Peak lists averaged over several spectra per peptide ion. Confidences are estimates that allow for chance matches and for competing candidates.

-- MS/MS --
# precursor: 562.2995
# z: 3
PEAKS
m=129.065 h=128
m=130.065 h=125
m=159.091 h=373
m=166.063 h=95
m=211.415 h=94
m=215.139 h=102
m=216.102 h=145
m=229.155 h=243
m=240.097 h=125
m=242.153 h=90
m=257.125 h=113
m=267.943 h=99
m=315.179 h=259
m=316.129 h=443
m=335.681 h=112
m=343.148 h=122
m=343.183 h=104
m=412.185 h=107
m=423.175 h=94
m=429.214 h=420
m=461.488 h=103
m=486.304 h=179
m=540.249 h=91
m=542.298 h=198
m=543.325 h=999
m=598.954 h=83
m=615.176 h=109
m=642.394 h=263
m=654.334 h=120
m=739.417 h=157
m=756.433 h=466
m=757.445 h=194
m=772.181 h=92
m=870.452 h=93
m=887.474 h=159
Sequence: WELLQQMNVGTRPI
Posterior probability: 0.99
Modified residues: none | Formula: C75H121N21O21S | Bonds covered: 9 of 13 | Species: Homo sapiens | Residues the ladder does not order: W1-E2, T11-R12, P13-I14
Peak identities:
159.091,W immonium
229.155,y2
242.153,int. LQ
257.125,int. QQ
315.179,int. GTR
316.129,b2
429.214,b3
486.304,y4
542.298,b4
543.325,y5
642.394,y6
739.417,y7-NH3
756.433,y7
757.445,y7 13C
870.452,y8-NH3
887.474,y8

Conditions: The sample is from Homo sapiens. For these spectra the fragmentation method was HCD.